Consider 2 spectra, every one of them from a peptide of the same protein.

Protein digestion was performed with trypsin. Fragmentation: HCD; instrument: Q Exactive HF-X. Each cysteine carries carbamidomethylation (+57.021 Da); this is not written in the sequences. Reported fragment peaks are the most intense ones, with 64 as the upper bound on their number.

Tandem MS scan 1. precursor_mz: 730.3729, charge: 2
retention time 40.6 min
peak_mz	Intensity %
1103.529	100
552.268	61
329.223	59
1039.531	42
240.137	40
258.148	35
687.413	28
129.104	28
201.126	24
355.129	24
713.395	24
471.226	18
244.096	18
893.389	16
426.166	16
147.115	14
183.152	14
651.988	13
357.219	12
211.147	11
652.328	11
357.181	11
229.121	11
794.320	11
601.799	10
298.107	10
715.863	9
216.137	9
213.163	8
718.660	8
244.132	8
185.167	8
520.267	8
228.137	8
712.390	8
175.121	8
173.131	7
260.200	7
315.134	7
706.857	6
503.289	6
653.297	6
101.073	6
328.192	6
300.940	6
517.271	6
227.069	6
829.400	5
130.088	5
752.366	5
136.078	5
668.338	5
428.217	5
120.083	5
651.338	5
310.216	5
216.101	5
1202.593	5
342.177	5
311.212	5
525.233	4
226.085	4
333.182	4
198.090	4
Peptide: ISGVPIVNNM(+15.99)EDR
Certainty: 99%
Other possibilities: none
Assignments:
ion	m/z
a2	173.131
y1	175.121
b2	201.126
b3-H2O	240.137
SGV internal	244.132
b3	258.148
VPI internal	310.216
a4	329.223
b4	357.219
y9-CH4SO++	520.267
y9++	552.268
y10++	601.799
y6	794.320
y7	893.389
y9-CH4SO	1039.531
y9	1103.529
y10	1202.593

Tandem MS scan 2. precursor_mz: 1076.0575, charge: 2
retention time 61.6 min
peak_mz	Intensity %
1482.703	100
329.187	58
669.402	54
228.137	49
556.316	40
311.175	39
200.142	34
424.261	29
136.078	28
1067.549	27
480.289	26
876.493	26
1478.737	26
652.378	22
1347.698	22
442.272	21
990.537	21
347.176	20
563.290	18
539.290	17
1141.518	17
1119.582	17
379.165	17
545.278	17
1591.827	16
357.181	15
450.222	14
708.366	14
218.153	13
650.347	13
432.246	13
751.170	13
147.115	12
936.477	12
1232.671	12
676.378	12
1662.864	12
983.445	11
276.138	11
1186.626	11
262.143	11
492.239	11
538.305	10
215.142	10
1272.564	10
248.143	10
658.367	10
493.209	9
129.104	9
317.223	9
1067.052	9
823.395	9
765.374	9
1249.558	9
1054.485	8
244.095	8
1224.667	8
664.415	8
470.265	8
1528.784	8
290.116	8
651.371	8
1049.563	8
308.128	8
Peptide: NITLNIPLMSASMDTVTDSK
Certainty: 98%
Other possibilities: none
Assignments:
ion	m/z
y1-H2O	129.104
y1	147.115
a2	200.142
IT internal	215.142
b2	228.137
b3-H2O	311.175
b3	329.187
b4-H2O	424.261
b4	442.272
y4	450.222
b5-H2O	538.305
b5-NH3	539.290
b5	556.316
y6	650.347
b6-NH3	652.378
b6	669.402
y7	765.374
y9	983.445
y10	1054.485
precursor-H2O++	1067.052
y11	1141.518
y12	1272.564
y14	1482.703

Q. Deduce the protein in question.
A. Inosine-5'-monophosphate dehydrogenase (guaB, A0AAW9K2J8, Carnobacterium maltaromaticum).

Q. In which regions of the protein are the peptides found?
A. NITLNIPLMSASMDTVTDSK (41-60), ISGVPIVNNMEDR (122-134).

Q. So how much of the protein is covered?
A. 7% coverage, from 33 of 493 residues.